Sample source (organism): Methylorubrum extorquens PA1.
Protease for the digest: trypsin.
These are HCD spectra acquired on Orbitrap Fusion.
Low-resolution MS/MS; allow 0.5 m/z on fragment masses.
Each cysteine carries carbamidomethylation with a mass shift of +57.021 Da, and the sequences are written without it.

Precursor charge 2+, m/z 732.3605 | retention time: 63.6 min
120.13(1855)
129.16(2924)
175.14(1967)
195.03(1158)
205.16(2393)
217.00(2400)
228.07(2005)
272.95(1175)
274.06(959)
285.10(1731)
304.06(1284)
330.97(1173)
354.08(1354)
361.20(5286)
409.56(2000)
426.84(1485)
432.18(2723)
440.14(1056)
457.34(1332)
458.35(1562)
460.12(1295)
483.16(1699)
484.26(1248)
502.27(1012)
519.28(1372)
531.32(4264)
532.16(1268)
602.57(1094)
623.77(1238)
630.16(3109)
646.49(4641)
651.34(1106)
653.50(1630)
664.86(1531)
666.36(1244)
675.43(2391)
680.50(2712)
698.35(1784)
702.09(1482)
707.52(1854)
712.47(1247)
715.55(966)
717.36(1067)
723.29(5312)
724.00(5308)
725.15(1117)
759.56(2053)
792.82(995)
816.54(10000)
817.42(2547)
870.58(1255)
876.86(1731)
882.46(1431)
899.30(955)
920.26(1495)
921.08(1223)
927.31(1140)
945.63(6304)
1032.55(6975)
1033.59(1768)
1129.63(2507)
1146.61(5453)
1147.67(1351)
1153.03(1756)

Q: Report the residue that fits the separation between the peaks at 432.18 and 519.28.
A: Between the peaks lies a gap of 87.10, matching serine (S), for which the residue mass is 87.03.

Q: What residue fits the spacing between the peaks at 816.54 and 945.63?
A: They sit 129.09 apart, and that matches glutamate (E) (residue mass 129.04).

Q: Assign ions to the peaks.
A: 175.14 y1 +R, 361.20 y3 +AD, 531.32 y5 +AV, 646.49 y6 +D, 759.56 y7 +L, 816.54 y8 +G, 945.63 y9 +E, 1032.55 y10 +S, 1146.61 y11 +N, 205.16 b2 +FG, 432.18 b4 +LN, 519.28 b5 +S, 502.27 b5-NH3, 723.29 prec-H2O^2, 532.16 y5 isotope, 817.42 y8 isotope, 1033.59 y10 isotope, 1147.67 y11 isotope

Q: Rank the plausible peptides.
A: FGLNSEGLDAVADR, high, 99%

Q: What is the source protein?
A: Dihydroorotate dehydrogenase (quinone) (pyrD, B7KZJ5), residues 112 to 125.

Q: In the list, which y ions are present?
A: y1, y3, y5, y6, y7, y8, y9, y10 and y11.

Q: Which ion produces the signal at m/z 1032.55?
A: That's y10 at m/z 1032.55, in other words the last 10 residues (SEGLDAVADR), charge 1+.

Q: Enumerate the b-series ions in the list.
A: b2, b4 and b5.